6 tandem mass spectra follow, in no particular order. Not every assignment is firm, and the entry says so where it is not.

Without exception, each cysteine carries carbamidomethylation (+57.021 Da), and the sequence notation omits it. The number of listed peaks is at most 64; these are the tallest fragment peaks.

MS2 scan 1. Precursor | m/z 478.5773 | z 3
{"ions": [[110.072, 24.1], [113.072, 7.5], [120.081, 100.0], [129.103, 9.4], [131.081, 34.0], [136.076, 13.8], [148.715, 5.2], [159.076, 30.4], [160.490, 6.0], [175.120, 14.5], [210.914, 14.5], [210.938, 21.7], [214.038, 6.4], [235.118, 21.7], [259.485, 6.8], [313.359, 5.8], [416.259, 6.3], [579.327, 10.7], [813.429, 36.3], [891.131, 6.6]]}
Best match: TGSDFLPHYLQR
ID confidence: 0.90
PTMs: none
Calculated mass: 1432.7099 Da
Backbone bonds with an ion: 5 of 11
Order not shown by the fragments: T1-G2, S3-L6, P7-H8, L10-Q11
Ions assigned: {"immonium F": 120.08, "y6": 813.43, "a2": 131.08, "b2": 159.08, "immonium H": 110.07, "PH internal": 235.12, "y1": 175.12, "immonium Y": 136.08, "y4": 579.33, "y3": 416.26}

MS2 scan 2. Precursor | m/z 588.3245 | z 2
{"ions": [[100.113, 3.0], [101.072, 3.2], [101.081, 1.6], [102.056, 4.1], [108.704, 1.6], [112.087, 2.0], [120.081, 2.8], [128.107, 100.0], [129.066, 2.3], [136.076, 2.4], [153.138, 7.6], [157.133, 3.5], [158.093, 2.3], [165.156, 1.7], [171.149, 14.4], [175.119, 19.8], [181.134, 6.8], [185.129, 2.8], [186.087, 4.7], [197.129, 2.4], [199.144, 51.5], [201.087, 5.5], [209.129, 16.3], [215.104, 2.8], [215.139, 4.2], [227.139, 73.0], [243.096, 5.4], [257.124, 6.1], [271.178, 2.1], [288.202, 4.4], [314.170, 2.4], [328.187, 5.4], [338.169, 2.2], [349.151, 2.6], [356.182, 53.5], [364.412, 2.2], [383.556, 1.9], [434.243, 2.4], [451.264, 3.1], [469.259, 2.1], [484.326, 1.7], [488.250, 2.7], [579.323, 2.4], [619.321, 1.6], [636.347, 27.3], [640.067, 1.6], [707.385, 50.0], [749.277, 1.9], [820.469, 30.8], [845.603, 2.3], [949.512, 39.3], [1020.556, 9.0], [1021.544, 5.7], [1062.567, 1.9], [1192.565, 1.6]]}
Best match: not identified

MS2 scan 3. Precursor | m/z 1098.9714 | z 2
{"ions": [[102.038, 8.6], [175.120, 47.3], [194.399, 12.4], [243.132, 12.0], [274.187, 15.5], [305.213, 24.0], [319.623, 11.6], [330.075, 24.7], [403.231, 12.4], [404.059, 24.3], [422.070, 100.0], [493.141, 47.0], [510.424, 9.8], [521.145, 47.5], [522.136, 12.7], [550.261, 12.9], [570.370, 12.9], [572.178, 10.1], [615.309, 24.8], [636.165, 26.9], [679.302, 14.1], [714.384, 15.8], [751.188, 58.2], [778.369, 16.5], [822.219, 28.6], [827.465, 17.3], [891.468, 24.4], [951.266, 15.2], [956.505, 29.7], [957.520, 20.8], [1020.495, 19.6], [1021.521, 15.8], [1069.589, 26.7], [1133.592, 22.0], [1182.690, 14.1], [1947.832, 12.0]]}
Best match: no confident match

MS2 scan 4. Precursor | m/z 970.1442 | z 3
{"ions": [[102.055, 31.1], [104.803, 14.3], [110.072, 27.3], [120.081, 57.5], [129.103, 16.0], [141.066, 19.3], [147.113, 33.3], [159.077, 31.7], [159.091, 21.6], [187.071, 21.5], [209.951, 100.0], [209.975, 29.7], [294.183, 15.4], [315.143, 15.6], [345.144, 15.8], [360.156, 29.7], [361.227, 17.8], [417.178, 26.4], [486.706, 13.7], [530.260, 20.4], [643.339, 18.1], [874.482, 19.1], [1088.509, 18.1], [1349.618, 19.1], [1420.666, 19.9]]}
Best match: GTEGFGAIPFDGIILAHSNEAEWTTFK
ID confidence: 0.60
Lower-ranked matches: another sequence or form, 0.40
Ions assigned: {"immonium F": 120.08, "y1": 147.11, "b2": 159.08, "immonium E": 102.06, "PFD internal": 360.16, "immonium H": 110.07, "EWT internal": 417.18, "immonium W": 159.09, "PFDGI internal": 530.26, "y12": 1420.67, "b2-H2O": 141.07, "y11": 1349.62, "y1-H2O": 129.10, "b4": 345.14, "y2": 294.18}

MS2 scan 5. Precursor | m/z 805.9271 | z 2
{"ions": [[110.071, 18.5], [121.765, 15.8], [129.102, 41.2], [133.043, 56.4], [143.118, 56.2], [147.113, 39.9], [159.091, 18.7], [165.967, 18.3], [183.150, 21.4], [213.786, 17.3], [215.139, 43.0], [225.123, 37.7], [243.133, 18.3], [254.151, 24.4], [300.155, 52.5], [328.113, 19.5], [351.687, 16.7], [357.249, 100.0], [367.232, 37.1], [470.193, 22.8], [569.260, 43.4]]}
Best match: unknown

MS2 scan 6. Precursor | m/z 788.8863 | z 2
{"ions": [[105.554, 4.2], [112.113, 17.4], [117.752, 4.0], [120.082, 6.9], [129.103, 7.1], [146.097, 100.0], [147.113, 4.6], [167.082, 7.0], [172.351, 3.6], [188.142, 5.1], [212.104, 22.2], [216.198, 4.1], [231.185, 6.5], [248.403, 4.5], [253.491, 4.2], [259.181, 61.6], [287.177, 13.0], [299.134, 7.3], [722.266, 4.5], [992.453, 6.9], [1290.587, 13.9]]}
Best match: no peptide assigned

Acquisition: Derived from Cupriavidus necator H16. Promoter pull-down assays with crude protein extracts of a Ralstonia eutropha (Cupriavidus necator) H16-derived PHA copolymer-producing strain were used to find putative transcriptional regulators of the phasin gene phaP1 and the depolymerase genes phaZ3 and phaZ5. Extracts came from the growth phase (24 h, basal PHA) and the PHA-accumulation phase (72 h) on canola oil. Biotinylated promoter DNA on streptavidin magnetic beads pulled down proteins from French-press lysates. Eluates were separated by SDS-PAGE, then in-gel reduced, alkylated and trypsin-digested, and desalted on C18 StageTips. Analysis used a 50 cm C18 nanoLC column on a Q Exactive HF, DDA top10 HCD. The digestion used trypsin. Spectra were acquired on Q Exactive HF. Charge deconvolution was applied to those fragments whose charge was readable.